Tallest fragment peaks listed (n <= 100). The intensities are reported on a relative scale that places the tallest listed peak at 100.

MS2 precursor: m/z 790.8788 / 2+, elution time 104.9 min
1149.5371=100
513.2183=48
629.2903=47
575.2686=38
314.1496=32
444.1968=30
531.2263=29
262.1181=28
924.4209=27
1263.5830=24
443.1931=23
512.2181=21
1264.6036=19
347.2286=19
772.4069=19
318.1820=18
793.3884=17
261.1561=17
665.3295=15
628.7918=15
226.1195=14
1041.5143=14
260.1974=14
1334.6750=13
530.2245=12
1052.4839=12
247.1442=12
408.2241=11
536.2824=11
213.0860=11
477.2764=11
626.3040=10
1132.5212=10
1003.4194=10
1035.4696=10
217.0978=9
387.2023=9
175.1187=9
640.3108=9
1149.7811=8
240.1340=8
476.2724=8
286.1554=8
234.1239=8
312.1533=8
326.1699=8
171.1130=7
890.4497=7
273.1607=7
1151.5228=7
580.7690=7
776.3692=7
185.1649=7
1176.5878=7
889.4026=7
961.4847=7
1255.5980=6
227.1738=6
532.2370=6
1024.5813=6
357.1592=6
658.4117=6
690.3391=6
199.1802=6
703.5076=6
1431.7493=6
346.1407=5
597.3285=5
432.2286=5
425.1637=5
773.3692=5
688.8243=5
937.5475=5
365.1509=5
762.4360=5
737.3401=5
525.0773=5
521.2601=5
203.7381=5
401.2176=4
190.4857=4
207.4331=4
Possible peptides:
* GLFNPQMQEQFNK	very high
PTMs: none
Elemental formula: C70H105N19O21S
Intensity explained: 32%
Backbone bonds with an ion: 10 of 12
Organism: Aquifex aeolicus
Measured neutral mass: 1579.743 Da
Termini: one end was not made by the enzyme
Ions assigned:
261.1561 → y2+
408.2241 → y3+
536.2824 → y4+
665.3295 → y5+
793.3884 → y6+
924.4209 → y7+
1052.4839 → y8+
1149.5371 → y9+
575.2686 → y9++
1263.5830 → y10+
171.1130 → b2+
318.1820 → b3+
432.2286 → b4+
1035.4696 → y8-NH3+
1132.5212 → y9-NH3+
640.3108 → b6-NH3+
357.1592 → int PQM

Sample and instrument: Species: Aquifex aeolicus. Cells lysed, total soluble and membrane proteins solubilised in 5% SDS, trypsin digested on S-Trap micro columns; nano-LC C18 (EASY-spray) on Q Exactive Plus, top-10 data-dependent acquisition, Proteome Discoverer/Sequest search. Experimental condition: strain: VF5; material: cells; medium: SME mineral medium with thiosulfate under H2/CO2; time: late exponential phase; extract: total protein extract (5% SDS), S-Trap digestion. Proteins were subjected to digestion with trypsin. Fragmentation was done with HCD.